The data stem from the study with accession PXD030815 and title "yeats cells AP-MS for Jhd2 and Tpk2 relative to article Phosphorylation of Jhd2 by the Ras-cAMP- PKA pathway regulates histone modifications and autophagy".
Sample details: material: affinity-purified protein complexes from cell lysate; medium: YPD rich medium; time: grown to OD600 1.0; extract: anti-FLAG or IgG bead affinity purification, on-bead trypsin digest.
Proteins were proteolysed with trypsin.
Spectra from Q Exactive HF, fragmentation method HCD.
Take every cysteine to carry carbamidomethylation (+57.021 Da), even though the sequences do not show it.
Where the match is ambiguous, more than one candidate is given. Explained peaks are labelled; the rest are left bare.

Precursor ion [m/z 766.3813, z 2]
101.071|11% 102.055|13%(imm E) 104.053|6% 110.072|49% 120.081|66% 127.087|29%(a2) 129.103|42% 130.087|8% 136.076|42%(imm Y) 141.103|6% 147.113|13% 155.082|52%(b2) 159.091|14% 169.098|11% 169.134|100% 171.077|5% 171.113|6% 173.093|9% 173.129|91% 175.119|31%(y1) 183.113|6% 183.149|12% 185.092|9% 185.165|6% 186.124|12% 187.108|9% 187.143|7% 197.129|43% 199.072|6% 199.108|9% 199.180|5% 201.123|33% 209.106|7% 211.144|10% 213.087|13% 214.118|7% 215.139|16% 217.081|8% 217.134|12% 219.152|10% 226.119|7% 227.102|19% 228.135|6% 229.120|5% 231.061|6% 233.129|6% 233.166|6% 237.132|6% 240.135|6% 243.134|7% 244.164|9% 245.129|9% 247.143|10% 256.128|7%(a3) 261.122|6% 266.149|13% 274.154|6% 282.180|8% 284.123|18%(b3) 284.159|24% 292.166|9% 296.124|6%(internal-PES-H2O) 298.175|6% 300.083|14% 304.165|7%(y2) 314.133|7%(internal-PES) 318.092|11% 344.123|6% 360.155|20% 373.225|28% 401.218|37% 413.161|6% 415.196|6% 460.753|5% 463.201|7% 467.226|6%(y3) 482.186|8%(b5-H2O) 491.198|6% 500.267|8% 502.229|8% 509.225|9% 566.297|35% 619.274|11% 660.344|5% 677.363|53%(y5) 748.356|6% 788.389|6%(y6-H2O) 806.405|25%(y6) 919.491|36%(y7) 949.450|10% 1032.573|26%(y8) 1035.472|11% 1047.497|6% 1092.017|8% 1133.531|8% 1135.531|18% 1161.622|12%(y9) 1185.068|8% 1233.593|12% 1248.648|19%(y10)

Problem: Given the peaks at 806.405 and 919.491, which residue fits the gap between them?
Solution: The peaks are 113.086 apart, matching leucine or isoleucine (L/I) with residue mass 113.084.

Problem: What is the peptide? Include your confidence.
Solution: GPESELLEPLYER (fairly high)

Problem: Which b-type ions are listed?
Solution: b2 and b3.

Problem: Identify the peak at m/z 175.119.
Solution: m/z 175.119 is assigned as y1, that is, the last residue (R), charge 1+.

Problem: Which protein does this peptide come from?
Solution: ABC transporter ATP-binding protein ARB1 (ARB1, P40024), residues 181 to 193.